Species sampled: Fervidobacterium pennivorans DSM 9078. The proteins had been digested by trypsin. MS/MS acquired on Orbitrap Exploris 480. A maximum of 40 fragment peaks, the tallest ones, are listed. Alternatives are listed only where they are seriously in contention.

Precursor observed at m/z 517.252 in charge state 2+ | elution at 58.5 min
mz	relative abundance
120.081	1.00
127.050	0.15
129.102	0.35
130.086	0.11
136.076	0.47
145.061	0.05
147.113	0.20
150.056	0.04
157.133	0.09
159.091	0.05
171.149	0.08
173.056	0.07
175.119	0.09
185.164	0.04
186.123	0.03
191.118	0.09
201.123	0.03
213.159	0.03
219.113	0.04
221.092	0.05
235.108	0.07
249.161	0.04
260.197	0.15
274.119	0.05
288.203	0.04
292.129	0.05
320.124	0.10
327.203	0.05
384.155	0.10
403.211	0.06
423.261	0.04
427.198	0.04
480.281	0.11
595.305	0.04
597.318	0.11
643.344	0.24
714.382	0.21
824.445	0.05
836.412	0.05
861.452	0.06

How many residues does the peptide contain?
9 residues.

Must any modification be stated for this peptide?
No modification to report.

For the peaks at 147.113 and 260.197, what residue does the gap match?
The difference is 113.084, which corresponds to leucine or isoleucine (L/I), residue mass 113.084.

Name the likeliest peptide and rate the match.
GDFAYGYLK
Posterior probability: 0.99
Also possible: nothing close

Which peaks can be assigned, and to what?
120.081 imm(F), 129.102 y1-H2O, 130.086 y1-NH3, 136.076 imm(Y), 145.061 a2, 147.113 y1, 173.056 b2, 191.118 int FA-CO, 219.113 int FA, 221.092 int YG, 235.108 int AY, 260.197 y2, 292.129 a3, 320.124 b3, 384.155 int YGY, 423.261 y3, 480.281 y4, 643.344 y5, 714.382 y6, 861.452 y7

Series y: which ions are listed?
y1, y2, y3, y4, y5, y6 and y7.

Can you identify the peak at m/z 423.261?
The ion y3 gives the peak at m/z 423.261; it corresponds to the last 3 residues (YLK), charge 1+.